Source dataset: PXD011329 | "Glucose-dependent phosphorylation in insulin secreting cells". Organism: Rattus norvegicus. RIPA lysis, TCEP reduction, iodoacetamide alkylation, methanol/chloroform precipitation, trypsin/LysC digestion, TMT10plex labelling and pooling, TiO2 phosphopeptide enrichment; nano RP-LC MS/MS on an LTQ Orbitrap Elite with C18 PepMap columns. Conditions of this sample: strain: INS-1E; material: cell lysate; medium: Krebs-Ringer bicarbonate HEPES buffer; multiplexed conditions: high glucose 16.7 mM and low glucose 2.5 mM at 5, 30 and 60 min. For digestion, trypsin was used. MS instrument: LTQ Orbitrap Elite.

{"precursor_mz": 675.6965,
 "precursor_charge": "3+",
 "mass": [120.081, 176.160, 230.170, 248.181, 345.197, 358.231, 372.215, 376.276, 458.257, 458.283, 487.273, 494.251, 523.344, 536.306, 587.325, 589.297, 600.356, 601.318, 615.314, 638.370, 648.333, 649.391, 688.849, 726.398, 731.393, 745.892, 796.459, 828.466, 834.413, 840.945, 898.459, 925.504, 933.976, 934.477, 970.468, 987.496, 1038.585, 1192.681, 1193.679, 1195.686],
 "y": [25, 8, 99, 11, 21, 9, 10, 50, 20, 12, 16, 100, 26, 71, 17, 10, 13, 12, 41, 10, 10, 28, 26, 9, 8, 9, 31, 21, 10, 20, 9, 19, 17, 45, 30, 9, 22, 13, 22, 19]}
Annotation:
- 376.276: y1+
- 536.306: y2+
- 649.391: y3+
- 796.459: y4+
- 925.504: y5+
- 1038.585: y6+
- 840.945: y11++
- 345.197: b1+
- 458.283: b2+
- 587.325: b3+
- 372.215: b4++
- 987.496: b6+
- 494.251: b6++
- 615.314: b8++
- 688.849: b9++
- 726.398: b4-NH3+
- 970.468: b6-NH3+
- 120.081: imm. F
- 230.170: whole tag
First choice: [TMT6plex]-DIEREDIEFIC[Carbamidomethyl]K[TMT6plex] [99%]
Modified residues: a TMT 6/10/11-plex tag on the N-terminus, carbamidomethylation on C11 and a TMT 6/10/11-plex tag on K12 | Precursor mass error: +1.1 ppm | Matched intensity: 67% | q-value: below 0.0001 | From protein: T-complex protein 1 subunit delta (Cct4, Q7TPB1) | Measured neutral mass: 2024.068 Da